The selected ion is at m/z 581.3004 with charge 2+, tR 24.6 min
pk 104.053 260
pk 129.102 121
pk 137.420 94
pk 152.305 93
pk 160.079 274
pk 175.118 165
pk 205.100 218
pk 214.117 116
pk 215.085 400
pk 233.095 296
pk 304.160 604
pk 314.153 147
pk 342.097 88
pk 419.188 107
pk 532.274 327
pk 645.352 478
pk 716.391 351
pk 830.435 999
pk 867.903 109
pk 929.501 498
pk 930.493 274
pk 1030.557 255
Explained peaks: 175.118 is y1+, 304.160 is y2+, 419.188 is y3+, 532.274 is y4+, 645.352 is y5+, 716.391 is y6+, 830.435 is y7+, 929.501 is y8+, 1030.557 is y9+, 233.095 is b2+, 215.085 is b2-H2O+, 314.153 is b3-H2O+, 205.100 is a2+, 214.117 is int(VN), 104.053 is imm M
Peptide matches: {"MTVNALIDER": "99%"}
Molecular formula: C48H84N14O17S | Monoisotopic mass: 1160.5860 Da | Mass error: +0.2 ppm | Explained intensity: 83% | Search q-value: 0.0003 | Neutral mass: 1160.586 Da

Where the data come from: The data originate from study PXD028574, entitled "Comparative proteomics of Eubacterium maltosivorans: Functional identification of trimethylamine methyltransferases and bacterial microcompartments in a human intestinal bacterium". The sample analysed here came from Eubacterium maltosivorans. Experimental condition: material: cells; medium: basal medium with 2.5 g/L peptone and 2.5 g/L yeast extract; treatment: carnitine; dose: 20 mM; time: late exponential phase. Protein digestion was performed with trypsin. Measured on Orbitrap Exploris 480 (HCD).